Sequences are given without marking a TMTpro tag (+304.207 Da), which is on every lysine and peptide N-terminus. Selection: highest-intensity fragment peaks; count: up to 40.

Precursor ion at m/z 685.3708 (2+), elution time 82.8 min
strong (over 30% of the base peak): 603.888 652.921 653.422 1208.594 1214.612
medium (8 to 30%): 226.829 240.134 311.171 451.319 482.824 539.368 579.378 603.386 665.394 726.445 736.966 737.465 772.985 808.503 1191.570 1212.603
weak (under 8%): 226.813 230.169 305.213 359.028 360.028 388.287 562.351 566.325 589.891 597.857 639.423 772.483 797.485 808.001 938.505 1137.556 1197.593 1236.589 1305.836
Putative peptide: GFGVWSAWR
P(correct): 0.90
Precursor neutral mass: 1368.727 Da
Stretches of unproven order: G1-G3, W5-S6, A7-R9
Annotated peaks:
  566.33 b3 +GFG
  665.39 b4 +V
  938.51 b6 +WS
  305.21 intact tag

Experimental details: Protein digestion was performed with trypsin. The instrument used was Orbitrap Fusion Lumos.